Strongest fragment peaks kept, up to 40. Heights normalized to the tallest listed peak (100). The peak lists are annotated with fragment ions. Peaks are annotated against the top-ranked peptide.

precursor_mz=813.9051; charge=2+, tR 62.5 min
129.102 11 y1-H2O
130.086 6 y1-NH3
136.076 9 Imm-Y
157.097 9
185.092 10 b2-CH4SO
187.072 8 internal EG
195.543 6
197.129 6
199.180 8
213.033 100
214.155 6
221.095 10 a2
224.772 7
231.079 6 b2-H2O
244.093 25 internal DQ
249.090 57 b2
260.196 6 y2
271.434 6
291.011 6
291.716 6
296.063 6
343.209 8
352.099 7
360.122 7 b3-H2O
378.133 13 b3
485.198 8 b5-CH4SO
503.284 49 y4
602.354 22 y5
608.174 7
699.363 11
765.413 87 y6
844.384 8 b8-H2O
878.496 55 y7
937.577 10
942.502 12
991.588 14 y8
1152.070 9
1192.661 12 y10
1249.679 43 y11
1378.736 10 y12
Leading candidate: M[+15.9949]TEGNSLLYVDQLK
Probability: 99%
Next best: none close
Modifications: oxidation on M1
Formula: C70H115N17O25S
Monoisotopic mass: 1625.7971 Da
Share of listed intensity explained: 67%
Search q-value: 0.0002
From protein: Electron transfer flavoprotein subunit beta (THSYN_13015, A0A2K8U874)
Location: 212-225

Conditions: The sample material stems from Candidatus Thiodictyon syntrophicum str. Cad16. Recorded for this sample: strain: Cad16T; genome: GCA_002813775.1; material: cells from in situ dialysis bag culture; medium: autotrophic Pfennig's medium II; setting: Lake Cadagno chemocline, in situ. Digestion of the proteins employed trypsin. The instrument was Q Exactive, and the fragmentation method was HCD.